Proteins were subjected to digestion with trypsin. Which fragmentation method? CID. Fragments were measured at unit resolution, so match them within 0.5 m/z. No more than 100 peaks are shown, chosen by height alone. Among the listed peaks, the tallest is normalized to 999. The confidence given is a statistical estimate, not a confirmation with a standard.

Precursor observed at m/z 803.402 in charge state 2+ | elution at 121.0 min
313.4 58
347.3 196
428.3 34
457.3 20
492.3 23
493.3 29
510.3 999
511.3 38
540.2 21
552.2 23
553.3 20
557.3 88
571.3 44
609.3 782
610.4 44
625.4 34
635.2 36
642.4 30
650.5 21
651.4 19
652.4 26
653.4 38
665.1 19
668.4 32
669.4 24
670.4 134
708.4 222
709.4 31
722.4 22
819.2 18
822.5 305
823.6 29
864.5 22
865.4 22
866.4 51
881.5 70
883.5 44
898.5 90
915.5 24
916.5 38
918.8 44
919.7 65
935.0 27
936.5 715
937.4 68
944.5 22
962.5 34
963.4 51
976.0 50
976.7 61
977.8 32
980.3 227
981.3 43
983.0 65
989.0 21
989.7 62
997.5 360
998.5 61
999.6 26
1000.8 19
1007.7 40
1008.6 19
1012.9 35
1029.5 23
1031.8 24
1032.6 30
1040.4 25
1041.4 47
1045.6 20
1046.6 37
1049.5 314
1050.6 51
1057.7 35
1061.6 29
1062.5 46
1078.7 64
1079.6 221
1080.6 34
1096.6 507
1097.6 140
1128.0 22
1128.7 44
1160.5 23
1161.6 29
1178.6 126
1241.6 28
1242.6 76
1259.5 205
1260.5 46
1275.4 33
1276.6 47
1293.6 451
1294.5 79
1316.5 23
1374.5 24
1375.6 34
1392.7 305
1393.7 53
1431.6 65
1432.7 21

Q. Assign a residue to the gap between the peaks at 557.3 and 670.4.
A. Taking the difference yields 113.1, in agreement with leucine or isoleucine (L/I), residue mass 113.1.

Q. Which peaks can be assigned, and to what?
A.
347.3 y3
428.3 b4
492.3 y4-18
493.3 y4-17
510.3 y4
511.3 y4+i
540.2 b5-17
557.3 b5
609.3 y5
610.4 y5+i
642.4 a6
652.4 b6-18
653.4 b6-17
670.4 b6
708.4 y6
709.4 y6+i
822.5 y7
823.6 y7+i
881.5 b8-17
898.5 b8
936.5 y8
937.4 y8+i
997.5 b9
998.5 b9+i
1049.5 y9
1050.6 y9+i
1078.7 b10-18
1079.6 b10-17
1080.6 b10-17+i
1096.6 b10
1097.6 b10+i
1161.6 y10-17
1178.6 y10
1241.6 b11-18
1242.6 b11-17
1259.5 b11
1260.5 b11+i
1276.6 y11-17
1293.6 y11
1294.5 y11+i
1375.6 y12-17
1392.7 y12
1393.7 y12+i
1431.6 b13
1432.7 b13+i

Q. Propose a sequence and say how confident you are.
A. NVVDELNNVVYGDR (prob. 99%)

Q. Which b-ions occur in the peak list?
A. b4, b5, b6, b8, b9, b10, b11 and b13.

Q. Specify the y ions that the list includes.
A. y3, y4, y5, y6, y7, y8, y9, y10, y11 and y12.

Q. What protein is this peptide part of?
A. McpB (mcpB, Q6URI6, Bdellovibrio bacteriovorus), residues 609 to 622 (not unique: other genes encoding it, 1).